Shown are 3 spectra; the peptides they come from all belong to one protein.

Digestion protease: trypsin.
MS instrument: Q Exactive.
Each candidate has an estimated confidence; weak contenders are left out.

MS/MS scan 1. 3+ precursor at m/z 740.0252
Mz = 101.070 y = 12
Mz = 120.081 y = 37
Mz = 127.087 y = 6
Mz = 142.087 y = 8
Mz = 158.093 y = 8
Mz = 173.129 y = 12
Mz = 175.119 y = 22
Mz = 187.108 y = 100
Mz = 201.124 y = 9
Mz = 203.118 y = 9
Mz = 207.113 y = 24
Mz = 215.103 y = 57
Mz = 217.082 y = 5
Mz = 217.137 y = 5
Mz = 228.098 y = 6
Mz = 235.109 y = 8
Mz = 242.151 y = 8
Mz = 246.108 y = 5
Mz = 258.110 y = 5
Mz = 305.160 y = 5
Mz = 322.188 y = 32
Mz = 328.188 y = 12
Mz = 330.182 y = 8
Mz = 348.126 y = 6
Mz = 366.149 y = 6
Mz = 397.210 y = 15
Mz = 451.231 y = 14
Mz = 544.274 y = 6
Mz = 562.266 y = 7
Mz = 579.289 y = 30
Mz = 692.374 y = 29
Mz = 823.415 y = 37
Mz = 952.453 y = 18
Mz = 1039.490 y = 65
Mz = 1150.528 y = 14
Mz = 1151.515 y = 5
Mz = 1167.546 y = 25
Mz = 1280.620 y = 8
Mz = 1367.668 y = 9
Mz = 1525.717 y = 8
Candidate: DVLSFMSASLQSEMLQEFR (very strong, 99%)
What each peak is: y1 at 175.119; y2 at 322.188; y3 at 451.231; y4 at 579.289; y5 at 692.374; y6 at 823.415; y7 at 952.453; y8 at 1039.490; y9 at 1167.546; y11 at 1367.668; b2 at 215.103; b3 at 328.188; y1-NH3 at 158.093; y2-NH3 at 305.160; y4-NH3 at 562.266; y9-NH3 at 1150.528; b4-H2O at 397.210; b5-H2O at 544.274; a2 at 187.108; int. LS-CO at 173.129; int. LS at 201.124; int. SF-CO at 207.113; int. SE at 217.082; int. SAS-H2O at 228.098; int. SF at 235.109; int. LQ at 242.151; int. SAS at 246.108; int. QE at 258.110; int. SFM at 366.149; immonium Q at 101.070; immonium F at 120.081

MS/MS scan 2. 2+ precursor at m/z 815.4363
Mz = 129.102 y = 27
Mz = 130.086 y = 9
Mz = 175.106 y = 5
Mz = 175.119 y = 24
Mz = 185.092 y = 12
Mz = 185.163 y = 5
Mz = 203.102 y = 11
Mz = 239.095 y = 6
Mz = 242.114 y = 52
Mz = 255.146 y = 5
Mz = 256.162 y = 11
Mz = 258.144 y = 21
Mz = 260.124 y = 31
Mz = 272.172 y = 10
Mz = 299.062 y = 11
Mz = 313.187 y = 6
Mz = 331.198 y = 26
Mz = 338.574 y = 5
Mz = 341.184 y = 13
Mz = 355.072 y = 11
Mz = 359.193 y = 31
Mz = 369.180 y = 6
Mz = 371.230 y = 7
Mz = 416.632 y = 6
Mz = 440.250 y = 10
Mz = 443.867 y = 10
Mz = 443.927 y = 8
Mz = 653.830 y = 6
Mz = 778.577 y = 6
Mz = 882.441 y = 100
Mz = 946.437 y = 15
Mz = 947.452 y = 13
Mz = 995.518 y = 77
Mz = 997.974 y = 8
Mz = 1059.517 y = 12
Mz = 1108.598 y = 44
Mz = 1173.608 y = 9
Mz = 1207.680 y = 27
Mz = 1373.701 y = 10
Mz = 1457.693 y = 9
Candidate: TTGVVILGQNEVM[Oxidation]PR (very strong, 99%)
What each peak is: y1 at 175.119; y2 at 272.172; y8 at 946.437; y9 at 1059.517; b2 at 203.102; b3 at 260.124; b4 at 359.193; y2-NH3 at 255.146; y8-CH4SO at 882.441; y11-CH4SO at 1207.680; b2-H2O at 185.092; b3-H2O at 242.114; b4-H2O at 341.184; b5-H2O at 440.250; a2 at 175.106; a4 at 331.198; int. TGV at 258.144

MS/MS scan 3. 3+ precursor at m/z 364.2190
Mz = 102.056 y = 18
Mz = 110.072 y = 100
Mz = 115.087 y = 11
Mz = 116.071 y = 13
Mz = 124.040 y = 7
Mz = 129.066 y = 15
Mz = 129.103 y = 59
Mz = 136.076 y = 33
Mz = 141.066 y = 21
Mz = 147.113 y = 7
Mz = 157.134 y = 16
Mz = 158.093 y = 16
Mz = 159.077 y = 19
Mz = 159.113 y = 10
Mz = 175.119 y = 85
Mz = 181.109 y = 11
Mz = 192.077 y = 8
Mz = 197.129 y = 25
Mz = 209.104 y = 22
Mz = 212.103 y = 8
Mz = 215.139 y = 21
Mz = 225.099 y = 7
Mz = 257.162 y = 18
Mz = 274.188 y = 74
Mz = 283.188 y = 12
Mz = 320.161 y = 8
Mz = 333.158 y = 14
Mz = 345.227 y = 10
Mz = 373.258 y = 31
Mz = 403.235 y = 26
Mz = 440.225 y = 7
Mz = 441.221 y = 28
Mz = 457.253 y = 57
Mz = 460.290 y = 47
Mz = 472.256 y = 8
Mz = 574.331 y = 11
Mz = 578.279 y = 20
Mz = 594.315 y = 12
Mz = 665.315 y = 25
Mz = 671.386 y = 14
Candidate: KKYPNSVVR (very strong, 99%)
What each peak is: y1 at 175.119; y2 at 274.188; y3 at 373.258; y4 at 460.290; y5 at 574.331; y6 at 671.386; b2^2 at 129.103; y1-NH3 at 158.093; y2-NH3 at 257.162; b3-NH3 at 403.235; int. PN at 212.103; immonium Y at 136.076

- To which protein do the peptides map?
  CheR methyltransferase, SAM binding domain protein (cheR, A0A0B7GXL6, Treponema phagedenis).

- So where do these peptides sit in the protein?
  KKYPNSVVR (311-319), DVLSFMSASLQSEMLQEFR (392-410), TTGVVILGQNEVMPR (415-429).

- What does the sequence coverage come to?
  Residue count: 43 covered of 447 total (10%).